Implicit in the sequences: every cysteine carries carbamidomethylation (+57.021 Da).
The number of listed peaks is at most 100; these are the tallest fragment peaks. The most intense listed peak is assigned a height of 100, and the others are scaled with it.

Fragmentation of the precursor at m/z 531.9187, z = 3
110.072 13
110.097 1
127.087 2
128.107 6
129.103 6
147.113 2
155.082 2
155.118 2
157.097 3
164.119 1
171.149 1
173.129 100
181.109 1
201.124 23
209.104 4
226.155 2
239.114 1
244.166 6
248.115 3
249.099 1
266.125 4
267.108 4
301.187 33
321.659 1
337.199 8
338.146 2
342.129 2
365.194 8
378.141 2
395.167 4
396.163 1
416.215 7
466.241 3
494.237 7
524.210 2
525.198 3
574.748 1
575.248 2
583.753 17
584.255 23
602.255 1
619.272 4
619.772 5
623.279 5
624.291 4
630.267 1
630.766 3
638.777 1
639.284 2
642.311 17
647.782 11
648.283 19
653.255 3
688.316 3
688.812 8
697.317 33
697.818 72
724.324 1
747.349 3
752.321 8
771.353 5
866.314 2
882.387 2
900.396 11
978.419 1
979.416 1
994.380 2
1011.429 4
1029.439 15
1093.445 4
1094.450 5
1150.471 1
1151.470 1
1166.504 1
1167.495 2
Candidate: TVVGAHEEEPEDGPK
Probability correct: 99%
Elemental formula: C67H104N18O27 | Monoisotopic mass: 1592.7318 Da | Precursor error: +1.5 ppm | Intensity explained: 67% | Backbone bonds with an ion: 12 of 14 | From protein: Substance-P receptor (TACR1, P25103) | Location: 360-374 | Organism: Homo sapiens | Measured neutral mass: 1592.734 Da
Peak annotations: y1 147.113; y2 244.166; y3 301.187; y4 416.215; y6 642.311; y6²⁺ 321.659; y7 771.353; y8 900.396; y9 1029.439; y10 1166.504; y10²⁺ 583.753; y11²⁺ 619.272; y12²⁺ 647.782; y13²⁺ 697.317; b2 201.124; b14²⁺ 724.324; y1-H2O 129.103; y2-H2O 226.155; y8-H2O 882.387; y9-H2O 1011.429; y10-H2O²⁺ 574.748; y12-H2O²⁺ 638.777; y13-H2O²⁺ 688.316; a2 173.129; int(GP-CO) 127.087; int(GP) 155.082; int(VG) 157.097; int(AH-CO) 181.109; int(AH) 209.104; int(HE-CO) 239.114; int(HE-H2O) 249.099; int(GAH) 266.125; int(HE) 267.108; int(AHE) 338.146; int(PED) 342.129; int(VGAH) 365.194; int(GAHE) 395.167; int(HEEE) 525.198; immonium H 110.072; y10²⁺+i 584.255; y11²⁺+i 619.772

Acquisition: Species: Homo sapiens. Method used for fragmentation: HCD.